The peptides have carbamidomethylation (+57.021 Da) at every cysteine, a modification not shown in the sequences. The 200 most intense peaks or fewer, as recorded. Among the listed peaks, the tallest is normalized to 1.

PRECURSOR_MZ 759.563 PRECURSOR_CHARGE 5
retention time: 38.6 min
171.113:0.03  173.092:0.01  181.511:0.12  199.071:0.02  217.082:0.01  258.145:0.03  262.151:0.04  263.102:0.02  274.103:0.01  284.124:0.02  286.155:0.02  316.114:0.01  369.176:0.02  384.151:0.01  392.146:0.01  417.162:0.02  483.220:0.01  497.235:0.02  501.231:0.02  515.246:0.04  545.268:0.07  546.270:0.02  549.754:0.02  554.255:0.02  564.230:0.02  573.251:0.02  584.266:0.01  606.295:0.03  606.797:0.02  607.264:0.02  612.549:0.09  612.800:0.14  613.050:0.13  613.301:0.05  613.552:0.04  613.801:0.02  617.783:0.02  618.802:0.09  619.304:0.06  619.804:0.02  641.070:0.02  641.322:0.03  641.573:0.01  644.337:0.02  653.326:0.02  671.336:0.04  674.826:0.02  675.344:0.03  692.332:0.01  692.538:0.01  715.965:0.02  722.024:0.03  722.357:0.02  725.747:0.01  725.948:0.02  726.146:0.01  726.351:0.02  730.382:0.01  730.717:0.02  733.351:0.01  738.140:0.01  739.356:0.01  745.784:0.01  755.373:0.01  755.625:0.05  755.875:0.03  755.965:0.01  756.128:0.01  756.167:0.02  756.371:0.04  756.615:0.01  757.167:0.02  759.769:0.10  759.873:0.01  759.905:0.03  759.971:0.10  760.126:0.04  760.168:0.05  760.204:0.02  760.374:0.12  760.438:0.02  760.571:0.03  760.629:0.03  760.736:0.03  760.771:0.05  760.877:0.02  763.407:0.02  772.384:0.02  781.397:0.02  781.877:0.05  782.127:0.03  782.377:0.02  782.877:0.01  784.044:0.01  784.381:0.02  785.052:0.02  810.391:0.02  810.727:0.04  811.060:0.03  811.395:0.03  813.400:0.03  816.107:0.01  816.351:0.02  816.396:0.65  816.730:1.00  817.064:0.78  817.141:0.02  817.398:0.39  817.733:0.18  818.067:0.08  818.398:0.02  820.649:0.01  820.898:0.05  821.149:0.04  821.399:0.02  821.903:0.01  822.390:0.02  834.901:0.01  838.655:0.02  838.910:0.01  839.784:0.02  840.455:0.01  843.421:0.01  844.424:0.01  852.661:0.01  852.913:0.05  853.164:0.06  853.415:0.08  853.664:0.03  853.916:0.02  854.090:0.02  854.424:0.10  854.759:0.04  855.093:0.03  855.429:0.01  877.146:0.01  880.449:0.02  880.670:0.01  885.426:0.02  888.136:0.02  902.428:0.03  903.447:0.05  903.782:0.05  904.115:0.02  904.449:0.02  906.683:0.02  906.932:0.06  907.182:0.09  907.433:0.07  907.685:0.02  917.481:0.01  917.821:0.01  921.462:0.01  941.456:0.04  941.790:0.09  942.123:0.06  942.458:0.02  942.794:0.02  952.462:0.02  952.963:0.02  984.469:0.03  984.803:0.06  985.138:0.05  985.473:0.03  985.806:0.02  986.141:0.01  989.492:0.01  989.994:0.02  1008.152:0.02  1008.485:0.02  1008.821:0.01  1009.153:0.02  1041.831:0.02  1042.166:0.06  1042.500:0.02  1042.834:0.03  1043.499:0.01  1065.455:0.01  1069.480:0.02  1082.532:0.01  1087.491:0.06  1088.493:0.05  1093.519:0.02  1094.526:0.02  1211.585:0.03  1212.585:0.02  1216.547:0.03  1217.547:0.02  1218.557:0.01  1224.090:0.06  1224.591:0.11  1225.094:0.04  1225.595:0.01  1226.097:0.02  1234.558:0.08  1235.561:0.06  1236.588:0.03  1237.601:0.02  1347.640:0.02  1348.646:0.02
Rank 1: GLSEGAGVTAEDFIPADWHSKFELPTGAEHVGPESR (90%)
Intensity explained: 58%
Bond coverage: 20 of 35
Species: Chlamydomonas reinhardtii
Measured neutral mass: 3792.779 Da
Peaks accounted for: b2 at 171.11, int(TA) at 173.09, int(SE-H2O) at 199.07, int(SE) at 217.08, b3 at 258.15, y2 at 262.15, int(DF) at 263.10, int(SEG) at 274.10, int(PAD) at 284.12, int(AED) at 316.11, b4-H2O at 369.18, int(EDF) at 392.15, int(TAED) at 417.16, b6-H2O at 497.24, b6 at 515.25, y5 at 545.27, y5 M+1 at 546.27, b7-H2O at 554.26, int(PADWH) at 607.26, y12++ at 618.80, y12++ M+1 at 619.30, y12++ M+2 at 619.80, y6 at 644.34, b8-H2O at 653.33, b8 at 671.34, y13++ at 675.34, y19+++ at 722.02, y19+++ M+1 at 722.36, precursor-NH3^5 at 756.17, precursor-NH3^5 M+1 at 756.37, b9 at 772.38, y7 at 781.40, y21+++ at 784.04, y21+++ M+1 at 784.38, y15++ at 813.40, y22+++ at 816.40, y22+++ M+1 at 816.73, y22+++ M+2 at 817.06, y22+++ M+3 at 817.40, b10 at 843.42, b10 M+1 at 844.42, b24+++ at 853.42, y23+++ at 854.09, y25+++ at 941.46, y25+++ M+1 at 941.79, y25+++ M+2 at 942.12, y25+++ M+3 at 942.46, y26+++ at 984.47, y26+++ M+1 at 984.80, y26+++ M+2 at 985.14, y26+++ M+3 at 985.47, y18++ at 989.49, y18++ M+1 at 989.99, y27+++ at 1008.15, y27+++ M+1 at 1008.49, y27+++ M+2 at 1008.82, y27+++ M+3 at 1009.15, y28+++ at 1041.83, y28+++ M+1 at 1042.17, y28+++ M+2 at 1042.50, y28+++ M+3 at 1042.83, b12-H2O at 1069.48, y19++ at 1082.53, b12 at 1087.49, b12 M+1 at 1088.49, b13-H2O at 1216.55, b13-H2O M+1 at 1217.55, b13-H2O M+2 at 1218.56, y22++ at 1224.09, y22++ M+1 at 1224.59, y22++ M+2 at 1225.09, y22++ M+3 at 1225.60, b13 at 1234.56, b13 M+1 at 1235.56, y12 at 1236.59, y12 M+1 at 1237.60, b14 at 1347.64, b14 M+1 at 1348.65

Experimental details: Taxon: Chlamydomonas reinhardtii. Deciliated cilia cross-linked in situ with 1 mM DSSO, acetone precipitated, reduced, alkylated, digested with trypsin/LysC, C18 desalted, fractionated by Superdex 30 size exclusion chromatography; Orbitrap Eclipse LC-MS with FAIMS at several compensation voltages. Conditions of this sample: strain: CC-4422 (dhc1b-3, mt+); genotype: dhc1b-3 temperature-sensitive dynein-2 heavy chain mutant; material: cilia; treatment: 34 °C for 10 hours, in situ DSSO cross-linking; medium: Tris-acetate-phosphate (TAP); extract: DSSO cross-linked peptides, size exclusion chromatography fraction; fraction: SEC A4. The enzyme used for digestion was trypsin. Note that the instrument was Orbitrap Eclipse.